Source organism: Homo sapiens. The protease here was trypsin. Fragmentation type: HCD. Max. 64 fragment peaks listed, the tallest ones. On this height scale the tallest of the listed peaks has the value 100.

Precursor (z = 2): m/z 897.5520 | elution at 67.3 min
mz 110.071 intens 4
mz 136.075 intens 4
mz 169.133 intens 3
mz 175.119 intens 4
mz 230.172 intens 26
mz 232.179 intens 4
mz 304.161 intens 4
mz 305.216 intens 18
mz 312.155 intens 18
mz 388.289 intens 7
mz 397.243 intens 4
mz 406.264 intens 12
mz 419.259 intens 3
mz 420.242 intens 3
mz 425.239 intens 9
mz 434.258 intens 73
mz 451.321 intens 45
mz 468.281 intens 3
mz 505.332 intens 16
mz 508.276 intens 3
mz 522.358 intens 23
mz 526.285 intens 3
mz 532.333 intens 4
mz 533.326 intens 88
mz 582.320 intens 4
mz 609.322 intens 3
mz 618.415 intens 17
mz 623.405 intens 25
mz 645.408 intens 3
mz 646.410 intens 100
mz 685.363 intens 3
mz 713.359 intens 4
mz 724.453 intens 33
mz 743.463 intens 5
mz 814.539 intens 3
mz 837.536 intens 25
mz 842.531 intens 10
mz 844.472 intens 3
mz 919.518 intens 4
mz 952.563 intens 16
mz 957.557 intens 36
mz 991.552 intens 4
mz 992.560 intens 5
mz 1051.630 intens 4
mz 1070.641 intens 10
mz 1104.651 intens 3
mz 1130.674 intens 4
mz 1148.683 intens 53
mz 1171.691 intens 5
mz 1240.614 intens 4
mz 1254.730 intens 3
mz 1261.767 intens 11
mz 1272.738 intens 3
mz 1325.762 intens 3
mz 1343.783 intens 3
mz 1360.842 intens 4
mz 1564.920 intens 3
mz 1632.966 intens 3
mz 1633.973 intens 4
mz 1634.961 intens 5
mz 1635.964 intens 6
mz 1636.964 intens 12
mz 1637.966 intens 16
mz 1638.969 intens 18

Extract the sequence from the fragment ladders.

Taking the precursor at m/z 897.5520 with its charge of 2+, we get a neutral mass of 1793.089 Da.

y ladder, starting at 19.018 for water plus a proton, read from the C-terminus:
y1 451.321: +432.303 = K(+304.21)
y2 522.358: +71.037 = A
y3 623.405: +101.047 = T
y4 724.453: +101.048 = T
y5 837.536: +113.083 = L/I
y6 952.563: +115.027 = D
y7 1051.630: +99.067 = V
y8 1148.683: +97.053 = P
y9 1261.767: +113.084 = L/I
y10 1360.842: +99.075 = V
The whole peptide (MH+) lies 433.25 above the last y ion, matching E with the terminal +304.21

The b ladder begins at 1.007 (a proton) and is read from the N-terminus:
b1 434.258: +433.251 = E with the terminal +304.21
b2 533.326: +99.068 = V
b3 646.410: +113.084 = L/I
b4 743.463: +97.053 = P
b5 842.531: +99.068 = V
b6 957.557: +115.026 = D
b7 1070.641: +113.084 = L/I
b8 1171.691: +101.050 = T
b9 1272.738: +101.047 = T
b10 1343.783: +71.045 = A
End of the b ladder to MH+ - H2O: 432.30 = K(+304.21)

Match: [+304.2071]-EVLPVDITTAK[+304.2071], calculated mass 1793.080 Da. The mass differences alone cannot distinguish L from I.

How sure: secure, 99%
Marked peaks: cleaved tag (305.216), PVD internal (312.155), a1 (406.264), LPVD internal (425.239), b1 (434.258), y1 (451.321), a2 (505.332), y2 (522.358), PVDIT internal (526.285), b2 (533.326), a3 (618.415), y3 (623.405), b3 (646.410), y4 (724.453), b4 (743.463), a5 (814.539), y5 (837.536), b5 (842.531), y6 (952.563), b6 (957.557), y7 (1051.630), b7 (1070.641), y8-H2O (1130.674), y8 (1148.683), b8 (1171.691), b9-H2O (1254.730), y9 (1261.767), b9 (1272.738), b10-H2O (1325.762), b10 (1343.783), y10 (1360.842)